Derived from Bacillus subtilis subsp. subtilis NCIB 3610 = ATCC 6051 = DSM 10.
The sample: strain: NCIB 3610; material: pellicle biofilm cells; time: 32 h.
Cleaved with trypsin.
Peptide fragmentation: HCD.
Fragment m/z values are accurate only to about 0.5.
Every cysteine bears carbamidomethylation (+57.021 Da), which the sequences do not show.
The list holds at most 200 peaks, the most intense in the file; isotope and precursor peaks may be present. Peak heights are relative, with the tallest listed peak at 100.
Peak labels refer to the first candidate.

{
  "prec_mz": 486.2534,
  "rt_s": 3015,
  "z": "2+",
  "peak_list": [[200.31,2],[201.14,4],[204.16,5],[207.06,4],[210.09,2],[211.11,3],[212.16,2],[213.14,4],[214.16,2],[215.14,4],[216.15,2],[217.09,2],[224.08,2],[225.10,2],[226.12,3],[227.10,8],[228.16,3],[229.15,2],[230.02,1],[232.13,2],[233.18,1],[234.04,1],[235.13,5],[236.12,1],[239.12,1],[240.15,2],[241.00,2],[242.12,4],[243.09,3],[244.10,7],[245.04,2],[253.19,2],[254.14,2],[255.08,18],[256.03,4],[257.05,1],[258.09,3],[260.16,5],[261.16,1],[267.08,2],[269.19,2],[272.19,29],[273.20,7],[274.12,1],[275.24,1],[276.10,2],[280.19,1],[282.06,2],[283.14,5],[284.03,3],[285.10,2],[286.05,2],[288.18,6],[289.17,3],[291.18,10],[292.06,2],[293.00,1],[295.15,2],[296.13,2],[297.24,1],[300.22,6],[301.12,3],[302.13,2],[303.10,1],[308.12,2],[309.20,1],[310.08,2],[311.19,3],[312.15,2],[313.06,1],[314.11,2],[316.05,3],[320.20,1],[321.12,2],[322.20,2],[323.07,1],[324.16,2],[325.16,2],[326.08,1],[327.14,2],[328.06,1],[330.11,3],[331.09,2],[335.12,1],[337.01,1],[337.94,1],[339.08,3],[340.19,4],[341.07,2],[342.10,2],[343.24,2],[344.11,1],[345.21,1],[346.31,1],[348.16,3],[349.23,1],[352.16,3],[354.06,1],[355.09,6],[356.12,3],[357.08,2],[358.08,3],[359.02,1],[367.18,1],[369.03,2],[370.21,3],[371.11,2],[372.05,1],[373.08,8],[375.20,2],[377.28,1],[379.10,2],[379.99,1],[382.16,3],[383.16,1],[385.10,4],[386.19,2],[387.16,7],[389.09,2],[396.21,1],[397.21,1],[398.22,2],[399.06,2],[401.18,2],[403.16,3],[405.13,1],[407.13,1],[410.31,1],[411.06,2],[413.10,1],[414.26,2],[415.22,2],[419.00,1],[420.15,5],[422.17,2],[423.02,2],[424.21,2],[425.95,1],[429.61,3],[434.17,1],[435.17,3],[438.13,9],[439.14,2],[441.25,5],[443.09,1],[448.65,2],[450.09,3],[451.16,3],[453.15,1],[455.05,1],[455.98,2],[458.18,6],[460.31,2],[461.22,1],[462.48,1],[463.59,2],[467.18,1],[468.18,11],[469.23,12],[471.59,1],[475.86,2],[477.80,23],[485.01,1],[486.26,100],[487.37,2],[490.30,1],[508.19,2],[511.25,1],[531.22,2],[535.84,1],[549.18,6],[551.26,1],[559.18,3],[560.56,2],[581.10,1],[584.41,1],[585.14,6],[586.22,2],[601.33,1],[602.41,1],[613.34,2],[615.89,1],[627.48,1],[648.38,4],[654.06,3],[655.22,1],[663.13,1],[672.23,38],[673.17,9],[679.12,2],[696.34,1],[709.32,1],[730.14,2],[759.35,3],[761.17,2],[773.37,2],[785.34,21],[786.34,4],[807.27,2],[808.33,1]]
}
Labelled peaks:
ion	m/z
y2	204.16
a2	272.19
b2-H2O	282.06
y3	291.18
b2	300.22
b3	387.16
y4-H2O	420.15
y4	438.13
y4 iso1	439.14
y5	585.14
y5 iso1	586.22
y6	672.23
y6 iso1	673.17
y7	785.34
y7 iso1	786.34
Interpretation: WLSFFSGK [99%]
Formula: C49H66N10O11 | Theoretical neutral mass: 970.4913 Da | Mass error: +1.0 ppm | Cleavages seen: 6 of 7 | Protein: Uncharacterized protein YqfD (yqfD, P54469) | Position in protein: 5-12 | Species: Bacillus subtilis | Residues whose order the peaks leave open: G7-K8